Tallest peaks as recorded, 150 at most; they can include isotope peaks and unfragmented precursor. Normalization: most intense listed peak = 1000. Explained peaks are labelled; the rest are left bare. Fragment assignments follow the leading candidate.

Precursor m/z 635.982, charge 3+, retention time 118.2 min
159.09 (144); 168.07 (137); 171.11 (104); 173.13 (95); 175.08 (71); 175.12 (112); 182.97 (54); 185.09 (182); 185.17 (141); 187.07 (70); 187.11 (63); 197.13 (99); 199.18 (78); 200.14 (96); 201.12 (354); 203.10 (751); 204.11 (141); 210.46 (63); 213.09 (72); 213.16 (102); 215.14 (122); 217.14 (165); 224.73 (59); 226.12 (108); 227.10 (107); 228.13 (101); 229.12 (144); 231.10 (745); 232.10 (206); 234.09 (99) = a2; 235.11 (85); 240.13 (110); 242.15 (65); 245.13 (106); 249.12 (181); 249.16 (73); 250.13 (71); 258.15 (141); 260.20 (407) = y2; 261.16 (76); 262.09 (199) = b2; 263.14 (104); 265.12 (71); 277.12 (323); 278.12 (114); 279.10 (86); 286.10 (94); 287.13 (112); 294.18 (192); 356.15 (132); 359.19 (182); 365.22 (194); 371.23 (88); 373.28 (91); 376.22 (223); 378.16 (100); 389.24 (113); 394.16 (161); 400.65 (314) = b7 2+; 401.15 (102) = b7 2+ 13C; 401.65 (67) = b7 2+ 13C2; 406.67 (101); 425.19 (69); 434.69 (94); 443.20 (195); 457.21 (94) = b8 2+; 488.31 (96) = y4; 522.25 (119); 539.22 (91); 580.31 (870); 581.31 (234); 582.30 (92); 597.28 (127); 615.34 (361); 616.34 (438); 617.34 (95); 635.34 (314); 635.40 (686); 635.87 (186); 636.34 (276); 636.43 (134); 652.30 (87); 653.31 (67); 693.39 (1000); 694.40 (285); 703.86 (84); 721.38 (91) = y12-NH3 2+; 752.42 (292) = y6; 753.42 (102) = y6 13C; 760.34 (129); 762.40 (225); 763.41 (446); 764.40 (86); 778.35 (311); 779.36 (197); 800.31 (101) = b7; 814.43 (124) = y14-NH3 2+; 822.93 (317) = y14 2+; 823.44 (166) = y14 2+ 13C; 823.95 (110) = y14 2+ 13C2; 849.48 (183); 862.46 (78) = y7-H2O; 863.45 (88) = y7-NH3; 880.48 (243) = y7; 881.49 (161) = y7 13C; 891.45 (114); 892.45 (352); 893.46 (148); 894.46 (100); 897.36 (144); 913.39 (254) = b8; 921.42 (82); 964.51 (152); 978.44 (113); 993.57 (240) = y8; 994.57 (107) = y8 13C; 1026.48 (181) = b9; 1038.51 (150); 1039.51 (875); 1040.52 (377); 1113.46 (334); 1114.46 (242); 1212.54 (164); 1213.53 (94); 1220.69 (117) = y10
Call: TC(cam)DATHNLLQTYEVLK [98%]
Share of listed intensity explained: 18%; Bonds covered: 8 of 15; From protein: Transcriptional regulator (Crp/Fnr family) (fnr, O66781); Residues whose order the peaks leave open: T1-C2, D3-H6, T11-Y12, E13-V14, L15-K16

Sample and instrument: The sample analysed here came from Aquifex aeolicus. Recorded for this sample: strain: VF5; material: cells; medium: SME mineral medium with thiosulfate under H2/CO2; time: late exponential phase; extract: total protein extract (5% SDS), S-Trap digestion. The digesting enzyme was trypsin. Note that the data were acquired on Q Exactive with HCD fragmentation.